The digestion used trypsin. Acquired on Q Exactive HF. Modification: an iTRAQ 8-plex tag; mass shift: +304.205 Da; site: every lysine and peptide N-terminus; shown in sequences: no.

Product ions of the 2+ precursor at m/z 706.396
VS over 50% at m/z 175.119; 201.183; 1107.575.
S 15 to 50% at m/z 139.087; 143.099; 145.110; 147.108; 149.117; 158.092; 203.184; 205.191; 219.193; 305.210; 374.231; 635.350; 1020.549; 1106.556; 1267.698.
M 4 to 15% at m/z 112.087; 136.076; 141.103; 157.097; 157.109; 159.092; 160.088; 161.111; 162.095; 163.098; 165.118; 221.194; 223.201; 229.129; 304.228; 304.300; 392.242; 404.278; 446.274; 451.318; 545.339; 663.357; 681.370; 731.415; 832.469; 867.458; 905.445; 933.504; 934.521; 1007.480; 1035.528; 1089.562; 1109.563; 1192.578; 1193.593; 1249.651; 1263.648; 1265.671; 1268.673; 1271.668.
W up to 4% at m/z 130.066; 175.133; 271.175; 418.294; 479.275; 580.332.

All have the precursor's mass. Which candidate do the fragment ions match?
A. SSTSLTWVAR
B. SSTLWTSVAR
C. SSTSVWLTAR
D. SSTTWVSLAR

Option D: SSTTWVSLAR.

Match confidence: almost certain, 99%
Fragment ions: 175.12 -> y1, 446.27 -> y4, 545.34 -> y5, 731.42 -> y6, 832.47 -> y7, 933.50 -> y8, 1020.55 -> y9, 392.24 -> b1, 479.28 -> b2, 580.33 -> b3, 681.37 -> b4, 867.46 -> b5, 157.11 -> y1-H2O, 158.09 -> y1-NH3, 229.13 -> y2-NH3, 663.36 -> b4-H2O, 1035.53 -> b7-H2O, 112.09 -> imm(R-NH3), 159.09 -> imm(W), 305.21 -> intact tag